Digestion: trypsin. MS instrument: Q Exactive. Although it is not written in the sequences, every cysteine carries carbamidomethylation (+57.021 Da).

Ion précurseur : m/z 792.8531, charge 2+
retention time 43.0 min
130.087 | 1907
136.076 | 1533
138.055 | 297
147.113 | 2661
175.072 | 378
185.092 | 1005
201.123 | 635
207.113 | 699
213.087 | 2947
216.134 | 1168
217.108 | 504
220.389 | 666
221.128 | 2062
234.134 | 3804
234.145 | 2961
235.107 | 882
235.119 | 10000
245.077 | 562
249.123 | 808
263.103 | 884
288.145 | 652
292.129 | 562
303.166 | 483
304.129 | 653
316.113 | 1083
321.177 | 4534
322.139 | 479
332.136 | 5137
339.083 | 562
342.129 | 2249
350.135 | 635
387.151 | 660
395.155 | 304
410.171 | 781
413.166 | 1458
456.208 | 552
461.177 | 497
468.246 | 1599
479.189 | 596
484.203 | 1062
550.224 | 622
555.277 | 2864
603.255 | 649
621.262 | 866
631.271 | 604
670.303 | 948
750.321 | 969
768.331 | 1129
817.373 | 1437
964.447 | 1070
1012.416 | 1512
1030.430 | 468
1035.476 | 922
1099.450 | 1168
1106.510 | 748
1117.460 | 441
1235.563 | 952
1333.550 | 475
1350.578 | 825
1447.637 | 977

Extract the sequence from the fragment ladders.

The precursor's neutral mass is 1583.692 Da, given m/z 792.8531 and charge 2+.

The y ladder begins at 19.018 (water plus a proton) and is read from the C-terminus:
y1 147.113: +128.095 = K
y2 234.145: +87.032 = S
y3 321.177: +87.032 = S
y4 468.246: +147.069 = F
y5 555.277: +87.031 = S
y6 670.303: +115.026 = D
y7 817.373: +147.070 = F
y8 964.447: +147.074 = F
y9 1035.476: +71.029 = A
y10 1106.510: +71.034 = A
y11 1235.563: +129.053 = E
y12 1350.578: +115.015 = D
y13 1447.637: +97.059 = P
Subtracting the last y ion from MH+: 137.06 = H

Start at 1.007 (a proton) and follow the b series from the N-terminus:
b2 235.119: +234.112 = a gap that may be A + Y, or F + S, or H + P (this step gives no order)
b4 479.189: +244.070 = a gap that may be D + E, or M(+15.99) + P (this step gives no order)
b5 550.224: +71.035 = A
b6 621.262: +71.038 = A
b7 768.331: +147.069 = F
b9 1030.430: +262.099 = a gap that may be D + F, or M + M (this step gives no order)
b10 1117.460: +87.030 = S

With a calculated mass of 1583.689 Da, HPDEAAFFDSFSSK is the matched peptide.

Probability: 99%
Peak annotations: y1 at 147.113, y2 at 234.145, y3 at 321.177, y4 at 468.246, y5 at 555.277, y6 at 670.303, y7 at 817.373, y8 at 964.447, y9 at 1035.476, y10 at 1106.510, y11 at 1235.563, y12 at 1350.578, y13 at 1447.637, b2 at 235.119, b4 at 479.189, b5 at 550.224, b6 at 621.262, b7 at 768.331, b9 at 1030.430, b10 at 1117.460, y1-NH3 at 130.087, y2-H2O at 216.134, y3-H2O at 303.166, b2-H2O at 217.108, b3-H2O at 332.136, b4-H2O at 461.177, b6-H2O at 603.255, b7-H2O at 750.321, b9-H2O at 1012.416, b10-H2O at 1099.450, b12-H2O at 1333.550, int(SS) at 175.072, int(PD-CO) at 185.092, int(SF-CO) at 207.113, int(PD) at 213.087, int(SF) at 235.107, int(DE) at 245.077, int(FD) at 263.103, int(SFS-H2O) at 304.129, int(DEA) at 316.113, int(SFS) at 322.139, int(PDE) at 342.129, int(FDS) at 350.135, int(DEAA) at 387.151, int(FFD) at 410.171, int(PDEA) at 413.166, int(PDEAA) at 484.203, int(PDEAAF) at 631.271